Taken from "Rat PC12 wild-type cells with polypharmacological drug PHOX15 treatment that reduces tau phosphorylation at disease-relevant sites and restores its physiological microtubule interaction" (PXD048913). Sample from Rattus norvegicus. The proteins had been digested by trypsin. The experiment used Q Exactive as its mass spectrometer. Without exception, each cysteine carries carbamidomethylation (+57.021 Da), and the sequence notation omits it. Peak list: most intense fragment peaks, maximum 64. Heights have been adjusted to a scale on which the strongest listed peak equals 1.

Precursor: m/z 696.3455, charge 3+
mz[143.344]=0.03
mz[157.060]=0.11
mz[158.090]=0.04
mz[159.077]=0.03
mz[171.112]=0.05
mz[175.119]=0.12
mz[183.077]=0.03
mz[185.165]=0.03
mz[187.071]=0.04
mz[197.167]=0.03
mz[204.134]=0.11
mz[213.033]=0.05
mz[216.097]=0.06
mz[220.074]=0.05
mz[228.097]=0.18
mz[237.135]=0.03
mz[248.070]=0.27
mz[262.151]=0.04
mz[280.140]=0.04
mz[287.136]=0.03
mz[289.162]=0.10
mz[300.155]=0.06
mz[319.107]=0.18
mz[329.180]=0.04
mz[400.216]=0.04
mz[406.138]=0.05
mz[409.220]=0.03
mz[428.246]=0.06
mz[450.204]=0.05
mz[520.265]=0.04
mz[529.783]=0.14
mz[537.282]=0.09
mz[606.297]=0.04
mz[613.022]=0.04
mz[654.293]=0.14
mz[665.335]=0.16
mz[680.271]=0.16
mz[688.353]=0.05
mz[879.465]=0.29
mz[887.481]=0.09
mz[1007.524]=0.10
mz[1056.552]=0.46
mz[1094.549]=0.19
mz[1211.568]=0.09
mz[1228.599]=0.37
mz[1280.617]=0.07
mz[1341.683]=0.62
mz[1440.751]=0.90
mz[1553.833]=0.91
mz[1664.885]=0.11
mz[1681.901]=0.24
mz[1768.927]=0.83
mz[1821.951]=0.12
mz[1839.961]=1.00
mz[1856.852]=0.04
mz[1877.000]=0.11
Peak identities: 175.12 y1 +R, 289.16 y2 +N, 428.25 y7 2+, 1056.55 y9 +NS, 1228.60 y11 +GD, 1341.68 y12 +L, 1440.75 y13 +V, 1553.83 y14 +L, 1681.90 y15 +Q, 1768.93 y16 +S, 1839.96 y17 +A, 248.07 b2 +SC, 319.11 b3 +A, 406.14 b4 +S, 158.09 y1-NH3, 520.27 y9-NH3 2+, 1211.57 y11-NH3, 606.30 y11-NH3 2+, 1821.95 y17-H2O, 220.07 a2, 159.08 int(AS), 171.11 int(LG), 216.10 int(SQ), 287.14 int(ASQ), 329.18 int(SQL), 400.22 int(ASQL)
First choice: SCASQLVLGDNSPALRENR (99%)
Modified residues: only the fixed ones
Molecular formula: C84H143N29O31S
Theoretical neutral mass: 2086.0226 Da
Mass error: -3.8 ppm
Protein match: Aspartate aminotransferase, cytoplasmic (Got1, P13221)
Position in protein: 82-100
Species: Rattus norvegicus
Stretches of unproven order: S1-C2, G9-D10, N11-S12, P13-E17